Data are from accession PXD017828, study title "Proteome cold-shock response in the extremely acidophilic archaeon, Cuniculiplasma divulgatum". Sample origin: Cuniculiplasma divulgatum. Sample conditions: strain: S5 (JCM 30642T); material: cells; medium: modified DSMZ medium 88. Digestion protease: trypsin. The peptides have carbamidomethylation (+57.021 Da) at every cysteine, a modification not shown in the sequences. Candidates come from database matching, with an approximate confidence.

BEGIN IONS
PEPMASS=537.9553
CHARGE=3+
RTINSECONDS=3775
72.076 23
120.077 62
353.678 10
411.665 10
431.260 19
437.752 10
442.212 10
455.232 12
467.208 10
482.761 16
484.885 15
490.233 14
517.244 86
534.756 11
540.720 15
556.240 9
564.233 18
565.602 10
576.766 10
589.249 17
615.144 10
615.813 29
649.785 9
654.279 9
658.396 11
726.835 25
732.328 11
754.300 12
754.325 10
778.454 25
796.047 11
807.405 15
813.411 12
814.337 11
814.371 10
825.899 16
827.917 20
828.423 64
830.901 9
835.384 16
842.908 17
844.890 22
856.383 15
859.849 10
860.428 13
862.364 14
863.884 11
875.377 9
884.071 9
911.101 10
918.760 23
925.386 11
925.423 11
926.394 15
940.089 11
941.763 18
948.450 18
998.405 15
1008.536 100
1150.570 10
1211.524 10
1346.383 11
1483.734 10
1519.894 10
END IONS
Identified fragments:
y4 431.260
y6 +NL 658.396
y12 1483.734
b6 807.405
b8++ +FN 534.756
Call: KVWETYFNLVQGK - 0.90
Calculated mass: 1610.8457 Da; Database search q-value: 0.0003; Source protein: Branched-chain-amino-acid aminotransferase (ilvE, A0A1R4A9J4); Protein positions: 279-291; Protein's organism: Cuniculiplasma divulgatum; Stretches of unproven order: V2-Y6, V10-K13